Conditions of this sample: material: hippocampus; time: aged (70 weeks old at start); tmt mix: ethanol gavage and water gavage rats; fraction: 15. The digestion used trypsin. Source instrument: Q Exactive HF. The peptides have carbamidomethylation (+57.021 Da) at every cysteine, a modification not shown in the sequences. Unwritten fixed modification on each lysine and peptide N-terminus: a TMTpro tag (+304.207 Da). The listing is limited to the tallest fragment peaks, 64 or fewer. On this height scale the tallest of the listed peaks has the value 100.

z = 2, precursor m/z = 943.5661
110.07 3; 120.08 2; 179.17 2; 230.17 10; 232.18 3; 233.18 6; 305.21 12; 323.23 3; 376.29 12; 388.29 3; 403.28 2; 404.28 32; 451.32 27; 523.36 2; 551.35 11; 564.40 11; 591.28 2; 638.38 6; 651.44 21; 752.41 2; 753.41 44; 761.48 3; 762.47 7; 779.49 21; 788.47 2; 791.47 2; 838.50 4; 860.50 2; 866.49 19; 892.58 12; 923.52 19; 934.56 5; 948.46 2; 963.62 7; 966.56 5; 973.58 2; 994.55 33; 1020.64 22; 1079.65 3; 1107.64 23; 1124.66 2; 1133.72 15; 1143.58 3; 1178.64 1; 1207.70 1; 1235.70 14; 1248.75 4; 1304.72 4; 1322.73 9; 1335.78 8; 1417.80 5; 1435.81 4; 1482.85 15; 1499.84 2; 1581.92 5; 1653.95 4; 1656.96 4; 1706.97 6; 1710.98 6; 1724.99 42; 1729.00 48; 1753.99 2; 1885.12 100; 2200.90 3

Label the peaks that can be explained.
ion	m/z
y1 +K	451.32
y2 +L	564.40
y3 +S	651.44
y4 +Q	779.49
y5 +I	892.58
y6 +A	963.62
y7 +G	1020.64
y8 +I	1133.72
y9 +D	1248.75
y10 +S	1335.78
y11 +F	1482.85
b1 +V	404.28
b2 +F	551.35
b3 +S	638.38
b4 +D	753.41
b5 +I	866.49
b6 +G	923.52
b7 +A	994.55
b8 +I	1107.64
b9 +Q	1235.70
b10 +S	1322.73
b11 +L	1435.81
y4-H2O	761.48
y4-NH3	762.47
b10-H2O	1304.72
b11-H2O	1417.80
a1	376.29
a2	523.36
a5	838.50
a7	966.56
a8	1079.65
a9	1207.70
p-H2O^2	934.56
imm F	120.08
tag ion	305.21

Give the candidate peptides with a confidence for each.
VFSDIGAIQSLK, probability 0.99

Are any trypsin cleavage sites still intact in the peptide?
No missed sites.

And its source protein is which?
NAD(+) hydrolase SARM1 (Sarm1, D3ZUM2), residues 364 to 375.

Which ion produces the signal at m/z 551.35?
At m/z 551.35 the ion is b2, which denotes the first 2 residues (VF), charge 1+.

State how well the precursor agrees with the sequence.
Calculated m/z 943.5658 implies an error of +0.3 ppm.